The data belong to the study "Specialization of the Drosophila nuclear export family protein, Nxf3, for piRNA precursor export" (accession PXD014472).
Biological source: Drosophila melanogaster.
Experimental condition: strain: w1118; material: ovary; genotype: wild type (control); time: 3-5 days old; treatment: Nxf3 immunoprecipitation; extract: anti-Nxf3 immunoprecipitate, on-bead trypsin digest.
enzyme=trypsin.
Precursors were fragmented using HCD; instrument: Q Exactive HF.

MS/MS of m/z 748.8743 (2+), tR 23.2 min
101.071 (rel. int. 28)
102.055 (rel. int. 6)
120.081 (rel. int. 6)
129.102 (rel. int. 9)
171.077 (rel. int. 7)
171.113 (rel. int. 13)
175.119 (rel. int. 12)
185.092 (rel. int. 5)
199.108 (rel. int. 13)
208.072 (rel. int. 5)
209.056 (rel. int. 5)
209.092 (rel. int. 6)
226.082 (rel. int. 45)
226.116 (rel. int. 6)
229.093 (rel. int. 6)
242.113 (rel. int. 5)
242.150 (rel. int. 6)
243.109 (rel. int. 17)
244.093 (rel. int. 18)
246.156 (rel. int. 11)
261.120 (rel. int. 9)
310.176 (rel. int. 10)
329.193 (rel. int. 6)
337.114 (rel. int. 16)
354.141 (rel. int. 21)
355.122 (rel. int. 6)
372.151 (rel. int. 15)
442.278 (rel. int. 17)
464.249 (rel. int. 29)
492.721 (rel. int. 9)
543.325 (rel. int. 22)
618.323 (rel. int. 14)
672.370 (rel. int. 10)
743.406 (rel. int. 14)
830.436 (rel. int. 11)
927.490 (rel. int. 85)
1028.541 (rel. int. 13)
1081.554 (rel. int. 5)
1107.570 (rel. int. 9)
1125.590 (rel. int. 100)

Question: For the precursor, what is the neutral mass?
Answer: Taking the proton mass 1.00728 off the m/z and then multiplying by 2 gives 1495.734 Da.

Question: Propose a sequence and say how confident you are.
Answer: ENQPTPSAETPVAR - near certain

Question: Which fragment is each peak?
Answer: 101.071 [Q immonium]; 102.055 [a1]; 171.113 [int. VA]; 175.119 [y1]; 185.092 [int. PS]; 199.108 [int. PT]; 226.082 [b2-H2O]; 243.109 [int. NQ]; 244.093 [b2]; 246.156 [y2]; 354.141 [b3-H2O]; 355.122 [b3-NH3]; 372.151 [b3]; 442.278 [y4]; 464.249 [y9++]; 543.325 [y5]; 618.323 [y12-H2O++]; 672.370 [y6]; 743.406 [y7]; 830.436 [y8]; 927.490 [y9]; 1028.541 [y10]; 1107.570 [y11-H2O]; 1125.590 [y11]

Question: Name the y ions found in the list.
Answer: y1, y2, y4, y5, y6, y7, y8, y9, y10 and y11.

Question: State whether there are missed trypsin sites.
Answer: Count: 0.